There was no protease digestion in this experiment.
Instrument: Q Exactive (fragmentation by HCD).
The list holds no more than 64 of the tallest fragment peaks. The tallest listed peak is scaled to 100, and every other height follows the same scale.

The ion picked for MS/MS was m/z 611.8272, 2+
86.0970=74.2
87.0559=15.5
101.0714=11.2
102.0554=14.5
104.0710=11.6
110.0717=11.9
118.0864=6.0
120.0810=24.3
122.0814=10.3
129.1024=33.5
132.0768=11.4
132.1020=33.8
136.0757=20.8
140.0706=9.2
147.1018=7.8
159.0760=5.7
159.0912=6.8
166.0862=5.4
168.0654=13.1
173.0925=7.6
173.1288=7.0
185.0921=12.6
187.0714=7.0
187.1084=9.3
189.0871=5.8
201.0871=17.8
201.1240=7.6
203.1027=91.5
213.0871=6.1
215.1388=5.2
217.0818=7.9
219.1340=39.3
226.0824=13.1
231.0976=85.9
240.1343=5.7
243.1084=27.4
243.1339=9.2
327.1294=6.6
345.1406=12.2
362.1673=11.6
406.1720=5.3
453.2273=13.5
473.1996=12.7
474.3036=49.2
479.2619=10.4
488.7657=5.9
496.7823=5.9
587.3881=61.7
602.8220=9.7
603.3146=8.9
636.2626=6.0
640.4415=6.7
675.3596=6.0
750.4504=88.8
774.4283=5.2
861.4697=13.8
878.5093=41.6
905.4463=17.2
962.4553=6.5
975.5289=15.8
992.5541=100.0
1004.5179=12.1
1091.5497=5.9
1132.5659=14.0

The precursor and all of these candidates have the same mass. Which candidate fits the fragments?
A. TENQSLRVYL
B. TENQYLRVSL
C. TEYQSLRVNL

Answer B: TENQYLRVSL. Looking at matched b and y ions, we get 9 for A, 16 for B and 5 for C.

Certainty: 99%
Labelled peaks: 86.0970 (immonium L/I) | 87.0559 (immonium N) | 101.0714 (immonium Q) | 102.0554 (immonium E) | 132.1020 (y1+) | 136.0757 (immonium Y) | 187.1084 (internal-VS) | 201.1240 (y2-H2O+) | 203.1027 (a2+) | 213.0871 (b2-H2O+) | 219.1340 (y2+) | 231.0976 (b2+) | 243.1084 (internal-NQ) | 327.1294 (b3-H2O+) | 345.1406 (b3+) | 406.1720 (internal-NQY) | 453.2273 (b7++) | 473.1996 (b4+) | 474.3036 (y4+) | 496.7823 (y8++) | 587.3881 (y5+) | 602.8220 (precursor-H2O++) | 603.3146 (precursor-NH3++) | 636.2626 (b5+) | 750.4504 (y6+) | 878.5093 (y7+) | 905.4463 (b7+) | 975.5289 (y8-NH3+) | 992.5541 (y8+) | 1004.5179 (b8+) | 1091.5497 (b9+)